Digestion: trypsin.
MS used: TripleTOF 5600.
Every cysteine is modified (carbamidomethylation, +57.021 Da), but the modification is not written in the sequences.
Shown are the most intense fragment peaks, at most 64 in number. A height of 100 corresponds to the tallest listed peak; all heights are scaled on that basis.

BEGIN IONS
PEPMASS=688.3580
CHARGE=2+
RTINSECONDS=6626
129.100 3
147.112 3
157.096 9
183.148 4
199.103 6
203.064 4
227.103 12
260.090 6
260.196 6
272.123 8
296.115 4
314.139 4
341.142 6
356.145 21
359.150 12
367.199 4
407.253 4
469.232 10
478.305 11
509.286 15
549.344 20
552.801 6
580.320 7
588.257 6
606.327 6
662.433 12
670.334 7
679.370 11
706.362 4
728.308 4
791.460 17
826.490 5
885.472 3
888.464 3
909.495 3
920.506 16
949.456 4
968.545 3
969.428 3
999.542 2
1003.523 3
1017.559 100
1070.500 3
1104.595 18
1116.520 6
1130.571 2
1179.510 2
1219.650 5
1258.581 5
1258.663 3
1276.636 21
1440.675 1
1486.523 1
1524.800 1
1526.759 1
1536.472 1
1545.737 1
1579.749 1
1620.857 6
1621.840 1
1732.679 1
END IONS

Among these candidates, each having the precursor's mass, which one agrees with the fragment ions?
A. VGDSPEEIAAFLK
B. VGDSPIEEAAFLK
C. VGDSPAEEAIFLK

Answer: A, VGDSPEEIAAFLK.

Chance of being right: 0.99
Labelled peaks: y1 (147.11); y2 (260.20); y4 (478.31); y5 (549.34); y6 (662.43); y7 (791.46); y8 (920.51); y9 (1017.56); y9^2+ (509.29); y10 (1104.60); y10^2+ (552.80); y12 (1276.64); b2 (157.10); b3 (272.12); b4 (359.15); b11 (1116.52); y9-18 (999.54); b4-18 (341.14); a2 (129.10); internal-DS (203.06); internal-PE (227.10); internal-GDS (260.09); internal-PEE (356.15); internal-PEEI (469.23)